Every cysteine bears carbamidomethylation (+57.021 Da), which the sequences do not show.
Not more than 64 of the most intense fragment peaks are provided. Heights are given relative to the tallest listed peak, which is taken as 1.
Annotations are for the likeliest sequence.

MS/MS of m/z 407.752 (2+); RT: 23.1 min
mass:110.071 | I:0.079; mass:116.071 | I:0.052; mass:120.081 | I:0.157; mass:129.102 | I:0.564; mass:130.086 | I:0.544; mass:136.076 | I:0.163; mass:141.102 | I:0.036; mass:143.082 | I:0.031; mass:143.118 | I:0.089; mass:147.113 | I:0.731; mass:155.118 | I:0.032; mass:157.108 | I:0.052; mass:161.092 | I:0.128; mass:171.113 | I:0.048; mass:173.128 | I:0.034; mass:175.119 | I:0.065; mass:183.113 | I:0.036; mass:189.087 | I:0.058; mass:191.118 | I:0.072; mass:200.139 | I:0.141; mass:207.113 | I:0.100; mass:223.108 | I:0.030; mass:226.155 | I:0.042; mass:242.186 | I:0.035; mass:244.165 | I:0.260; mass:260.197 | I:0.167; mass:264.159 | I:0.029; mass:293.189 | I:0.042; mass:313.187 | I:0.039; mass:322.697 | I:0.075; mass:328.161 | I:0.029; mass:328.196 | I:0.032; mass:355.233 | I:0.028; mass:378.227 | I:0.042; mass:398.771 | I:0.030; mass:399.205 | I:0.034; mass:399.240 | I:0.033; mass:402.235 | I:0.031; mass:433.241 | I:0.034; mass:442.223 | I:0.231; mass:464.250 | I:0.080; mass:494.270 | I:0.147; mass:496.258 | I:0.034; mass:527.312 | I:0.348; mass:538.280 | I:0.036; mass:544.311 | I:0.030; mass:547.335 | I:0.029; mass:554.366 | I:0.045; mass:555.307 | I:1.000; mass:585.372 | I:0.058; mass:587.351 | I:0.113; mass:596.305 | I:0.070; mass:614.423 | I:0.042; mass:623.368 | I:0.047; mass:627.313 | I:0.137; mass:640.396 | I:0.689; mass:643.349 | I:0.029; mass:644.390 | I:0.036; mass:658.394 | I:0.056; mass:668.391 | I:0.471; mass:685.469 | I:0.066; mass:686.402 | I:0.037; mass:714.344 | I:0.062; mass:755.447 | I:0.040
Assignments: {"y1-H2O": 129.102, "y1-NH3": 130.086, "internal GL-CO": 143.118, "y1": 147.113, "internal GL": 171.113, "y2-H2O": 242.186, "y2": 260.197, "internal PMGL": 399.205, "p-NH3++": 399.240, "b4": 442.223, "a5": 527.312, "b5-NH3": 538.280, "y5-NH3": 544.311, "b5": 555.307, "a6": 640.396, "y6": 658.394, "b6": 668.391}
Suggested sequence: RPMGLIK
Assignment confidence: 0.98
Molecular formula: C36H67N11O8S | Share of listed intensity explained: 63% | Bond coverage: 4 of 6 | Measured neutral mass: 813.489 Da

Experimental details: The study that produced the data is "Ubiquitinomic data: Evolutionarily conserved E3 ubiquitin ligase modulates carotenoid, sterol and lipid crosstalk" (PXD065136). The sample comes from Phaffia rhodozyma. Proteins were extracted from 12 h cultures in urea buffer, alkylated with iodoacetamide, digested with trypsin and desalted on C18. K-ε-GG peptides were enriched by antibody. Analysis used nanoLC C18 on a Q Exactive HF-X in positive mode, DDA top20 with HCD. Sample conditions: strain: CBS 6938; material: cells; time: 12 h culture; extract: K-ε-GG ubiquitin remnant peptide enrichment. Cleavage enzyme: trypsin. Instrument: Q Exactive HF-X (fragmentation by HCD).